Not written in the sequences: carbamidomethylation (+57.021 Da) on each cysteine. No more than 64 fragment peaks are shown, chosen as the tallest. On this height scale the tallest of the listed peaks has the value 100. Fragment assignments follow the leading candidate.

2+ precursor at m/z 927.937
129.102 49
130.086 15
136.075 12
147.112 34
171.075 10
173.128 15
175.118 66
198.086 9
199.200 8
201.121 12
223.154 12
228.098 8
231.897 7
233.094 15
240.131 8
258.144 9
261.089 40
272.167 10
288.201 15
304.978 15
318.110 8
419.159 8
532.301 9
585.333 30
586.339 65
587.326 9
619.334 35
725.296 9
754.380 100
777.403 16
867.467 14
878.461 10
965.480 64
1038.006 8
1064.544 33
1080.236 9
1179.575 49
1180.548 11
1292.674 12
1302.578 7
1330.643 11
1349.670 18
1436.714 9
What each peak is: y1 +K = 147.112, y5 = 532.301, y6 +S = 619.334, y8 +SA = 777.403, y9 +T = 878.461, y10 +S = 965.480, y11 +V = 1064.544, y12 +D = 1179.575, y13 +L = 1292.674, y14 +G = 1349.670, y15 +S = 1436.714, b2 +ME = 261.089, b3 +G = 318.110, b4 +T = 419.159, y1-H2O = 129.102, y1-NH3 = 130.086, y2-NH3 = 258.144, a2 = 233.094, int(SL-CO) = 173.128, int(SL) = 201.121
Best candidate: MEGTSGLDVSTSASGSLQK (confidence 0.99)
Chemical formula: C74H127N21O32S
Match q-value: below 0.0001
Species: Mus musculus
Order not fixed by the main ion series: M1-E2, S12-A13, G15-Q18

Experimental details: Species sampled: Mus musculus. Sample details: material: male germ cells; fraction: fraction 1. For digestion, trypsin was used. Data were collected with HCD fragmentation on Q Exactive HF.